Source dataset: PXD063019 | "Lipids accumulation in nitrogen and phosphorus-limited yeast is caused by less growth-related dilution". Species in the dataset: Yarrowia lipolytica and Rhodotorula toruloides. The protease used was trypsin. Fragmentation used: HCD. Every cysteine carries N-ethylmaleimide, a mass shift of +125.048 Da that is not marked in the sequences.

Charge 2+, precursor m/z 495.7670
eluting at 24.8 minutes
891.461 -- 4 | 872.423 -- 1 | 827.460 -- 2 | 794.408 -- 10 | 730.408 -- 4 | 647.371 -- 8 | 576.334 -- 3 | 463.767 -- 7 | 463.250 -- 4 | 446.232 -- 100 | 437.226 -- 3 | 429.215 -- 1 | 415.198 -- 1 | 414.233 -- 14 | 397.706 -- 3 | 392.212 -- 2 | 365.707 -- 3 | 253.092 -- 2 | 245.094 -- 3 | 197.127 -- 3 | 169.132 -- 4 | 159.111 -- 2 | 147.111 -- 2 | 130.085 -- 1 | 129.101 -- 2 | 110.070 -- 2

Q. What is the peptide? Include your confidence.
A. VPM(ox)AIATGSK [99%]

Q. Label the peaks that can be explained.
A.
446.232 y(9)^2+
414.233 y(9)-CH4SO^2+
794.408 y(8)
647.371 y(7)
463.767 prec-CH4SO^2+
730.408 y(8)-CH4SO
891.461 y(9)
169.132 a(2)
463.250 y(5)
245.094 int PM(ox)
365.707 y(8)-CH4SO^2+
197.127 b(2)
397.706 y(8)^2+
437.226 y(9)-H2O^2+
576.334 y(6)
392.212 y(4)
129.101 y(1)-H2O
147.111 y(1)
827.460 y(9)-CH4SO
415.198 b(4)
429.215 int PM(ox)AI
130.085 y(1)-NH3

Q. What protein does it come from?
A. Hydrolase (FGENESH: predicted gene_6.62, A0A0K3CC38, Rhodotorula toruloides), residues 133 to 142; number of other genes with the same peptide: 2.

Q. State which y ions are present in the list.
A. y1, y4, y5, y6, y7, y8 and y9.